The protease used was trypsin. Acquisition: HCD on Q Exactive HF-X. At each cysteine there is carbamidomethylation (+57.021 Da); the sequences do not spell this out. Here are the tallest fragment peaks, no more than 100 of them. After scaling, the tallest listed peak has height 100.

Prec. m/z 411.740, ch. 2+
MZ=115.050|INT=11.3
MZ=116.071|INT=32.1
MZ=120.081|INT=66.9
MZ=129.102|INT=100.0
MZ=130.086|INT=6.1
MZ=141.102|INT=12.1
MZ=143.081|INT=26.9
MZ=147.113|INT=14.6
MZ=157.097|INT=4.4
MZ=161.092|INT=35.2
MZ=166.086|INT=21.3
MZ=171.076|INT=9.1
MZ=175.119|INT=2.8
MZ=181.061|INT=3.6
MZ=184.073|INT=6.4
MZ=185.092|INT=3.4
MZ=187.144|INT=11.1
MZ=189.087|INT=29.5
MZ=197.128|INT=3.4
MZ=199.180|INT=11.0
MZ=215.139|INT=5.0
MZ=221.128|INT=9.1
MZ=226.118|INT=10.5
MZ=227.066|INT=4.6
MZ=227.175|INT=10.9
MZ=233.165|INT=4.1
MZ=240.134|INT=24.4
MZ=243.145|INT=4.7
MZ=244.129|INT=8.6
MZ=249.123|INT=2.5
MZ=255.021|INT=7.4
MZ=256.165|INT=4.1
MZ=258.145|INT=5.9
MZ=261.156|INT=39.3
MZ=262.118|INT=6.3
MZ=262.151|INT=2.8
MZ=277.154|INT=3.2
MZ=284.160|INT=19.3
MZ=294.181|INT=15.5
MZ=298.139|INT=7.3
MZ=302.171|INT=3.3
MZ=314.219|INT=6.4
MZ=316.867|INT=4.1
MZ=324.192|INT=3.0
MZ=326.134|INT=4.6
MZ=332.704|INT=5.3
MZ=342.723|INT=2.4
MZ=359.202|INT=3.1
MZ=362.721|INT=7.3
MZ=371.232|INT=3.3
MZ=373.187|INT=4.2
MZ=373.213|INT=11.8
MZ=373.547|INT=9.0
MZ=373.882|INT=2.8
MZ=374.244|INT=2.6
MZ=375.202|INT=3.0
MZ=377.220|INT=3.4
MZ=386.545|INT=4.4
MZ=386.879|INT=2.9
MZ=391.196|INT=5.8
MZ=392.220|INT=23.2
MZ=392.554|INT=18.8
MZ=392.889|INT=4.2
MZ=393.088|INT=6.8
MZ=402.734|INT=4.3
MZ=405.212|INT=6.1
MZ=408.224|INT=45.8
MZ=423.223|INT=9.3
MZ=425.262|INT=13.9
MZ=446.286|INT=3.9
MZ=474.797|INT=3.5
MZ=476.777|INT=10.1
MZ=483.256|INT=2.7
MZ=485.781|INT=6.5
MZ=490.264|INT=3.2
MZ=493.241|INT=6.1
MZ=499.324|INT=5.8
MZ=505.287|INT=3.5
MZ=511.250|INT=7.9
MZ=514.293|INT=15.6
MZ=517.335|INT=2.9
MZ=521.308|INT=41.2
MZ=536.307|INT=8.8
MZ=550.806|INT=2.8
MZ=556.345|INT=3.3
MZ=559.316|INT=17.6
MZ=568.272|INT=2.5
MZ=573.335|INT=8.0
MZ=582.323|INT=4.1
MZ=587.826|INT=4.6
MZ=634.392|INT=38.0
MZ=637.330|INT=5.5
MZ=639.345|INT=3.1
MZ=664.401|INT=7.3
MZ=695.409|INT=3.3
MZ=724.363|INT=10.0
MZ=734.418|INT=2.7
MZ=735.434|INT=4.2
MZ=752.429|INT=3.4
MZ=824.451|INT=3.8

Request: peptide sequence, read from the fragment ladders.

Precursor record: m/z 411.740 | charge 2+ | neutral mass 821.465 Da.

The y ions, taken from the C-terminus, build up from water plus a proton (19.018):
y1 147.113: +128.095 = K
y2 261.156: +114.043 = N
y3 408.224: +147.068 = F
y4 521.308: +113.084 = L/I
y5 634.392: +113.084 = L/I
y6 735.434: +101.042 = T
Delta (MH+ - last y): 87.04 = S

Reading the b ions from the N-terminus, with a proton (1.007) as the start:
b2 189.087: +188.080 = maybe G + M, or S + T; order not shown
b3 302.171: +113.084 = L/I

We match the spectrum to STLLFNK, calculated mass 821.465 Da. Telling L from I takes more than these masses.

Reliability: 99%
Fragment annotation:
  120.08 Imm-F
  129.10 y1-H2O
  130.09 y1-NH3
  147.11 y1
  161.09 a2
  171.08 b2-H2O
  189.09 b2
  243.15 y2-H2O
  244.13 y2-NH3
  261.16 y2
  284.16 b3-H2O
  302.17 b3
  374.24 internal-LLF
  375.20 internal-LFN
  391.20 y3-NH3
  402.73 precursor-H2O++
  408.22 y3
  521.31 y4
  634.39 y5
  735.43 y6